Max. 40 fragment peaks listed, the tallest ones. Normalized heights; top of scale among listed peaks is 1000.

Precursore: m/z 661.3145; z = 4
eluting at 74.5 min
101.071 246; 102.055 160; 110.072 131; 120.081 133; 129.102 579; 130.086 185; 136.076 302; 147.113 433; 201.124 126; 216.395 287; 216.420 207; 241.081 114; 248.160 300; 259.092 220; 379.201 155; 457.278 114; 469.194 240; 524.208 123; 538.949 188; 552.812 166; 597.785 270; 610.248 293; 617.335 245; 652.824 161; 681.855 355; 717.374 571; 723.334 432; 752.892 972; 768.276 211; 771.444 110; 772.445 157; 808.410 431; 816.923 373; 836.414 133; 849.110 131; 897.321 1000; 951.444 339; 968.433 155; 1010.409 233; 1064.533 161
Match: ADAHEEDELQAAEEQRIQSLMTK
Reliability: high, 99%
Other candidates: -
Elemental formula: C108H176N32O43S
Calculated monoisotopic mass: 2641.2290 Da
Precursor mass error: -0.0 ppm
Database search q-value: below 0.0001
Species: Mus musculus
Observed mass: 2641.229 Da
Order taken from the database: A1-E5, E6-D7, Q15-I17, Q18-L20
What each peak is: 101.071 [imm(Q)]; 102.055 [imm(E)]; 110.072 [imm(H)]; 129.102 [y1-H2O]; 130.086 [y1-NH3]; 147.113 [y1]; 201.124 [internal SL]; 241.081 [internal EE-H2O]; 248.160 [y2]; 259.092 [internal EE]; 379.201 [y3]; 524.208 [b5]; 552.812 [y9++]; 617.335 [y10++]; 681.855 [y11++]; 717.374 [y12++]; 752.892 [y13++]; 768.276 [b7]; 808.410 [y14-NH3++]; 816.923 [y14++]; 897.321 [b8]; 968.433 [b17++]; 1010.409 [b9]

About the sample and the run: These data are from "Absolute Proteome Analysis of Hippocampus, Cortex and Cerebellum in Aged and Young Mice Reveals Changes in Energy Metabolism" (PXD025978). Species sampled: Mus musculus. The sample: strain: C57BL/10J; extract: SDS lysate, MED FASP LysC and trypsin digest. Proteolysis: trypsin. Fragment spectra were generated by HCD and measured on Q Exactive HF.